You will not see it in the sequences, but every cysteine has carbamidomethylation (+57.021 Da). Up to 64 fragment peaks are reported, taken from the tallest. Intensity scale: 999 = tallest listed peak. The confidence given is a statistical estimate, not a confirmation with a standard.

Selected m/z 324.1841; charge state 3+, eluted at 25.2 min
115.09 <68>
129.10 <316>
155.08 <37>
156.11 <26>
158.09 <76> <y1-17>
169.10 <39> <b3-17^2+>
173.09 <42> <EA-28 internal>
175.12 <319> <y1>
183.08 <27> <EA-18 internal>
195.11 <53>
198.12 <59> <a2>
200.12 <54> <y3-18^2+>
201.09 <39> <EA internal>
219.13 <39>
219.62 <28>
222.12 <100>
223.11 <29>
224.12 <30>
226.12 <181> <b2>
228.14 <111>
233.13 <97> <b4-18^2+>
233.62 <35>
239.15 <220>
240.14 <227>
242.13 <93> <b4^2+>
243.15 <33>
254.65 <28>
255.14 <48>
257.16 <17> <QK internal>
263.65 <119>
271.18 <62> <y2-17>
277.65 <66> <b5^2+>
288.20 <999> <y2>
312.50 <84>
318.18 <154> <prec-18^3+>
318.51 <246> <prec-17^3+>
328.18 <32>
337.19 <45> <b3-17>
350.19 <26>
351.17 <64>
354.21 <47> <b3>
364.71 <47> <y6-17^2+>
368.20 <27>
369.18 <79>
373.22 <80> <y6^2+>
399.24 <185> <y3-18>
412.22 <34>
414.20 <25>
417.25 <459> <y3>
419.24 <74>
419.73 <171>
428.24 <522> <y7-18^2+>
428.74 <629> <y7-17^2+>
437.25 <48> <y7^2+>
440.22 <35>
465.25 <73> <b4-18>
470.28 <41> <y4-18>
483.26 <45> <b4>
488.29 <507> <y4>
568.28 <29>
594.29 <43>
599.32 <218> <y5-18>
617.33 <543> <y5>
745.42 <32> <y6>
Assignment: PQKEAELR, almost certain
PTMs: none
Precursor mass error: +6.3 ppm
From protein: Calponin-2 (CNN2, Q99439)
Protein positions: 28-35
Neutral mass: 969.530 Da

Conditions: In terms of species, the sample is from Homo sapiens. Ions fragmented via HCD.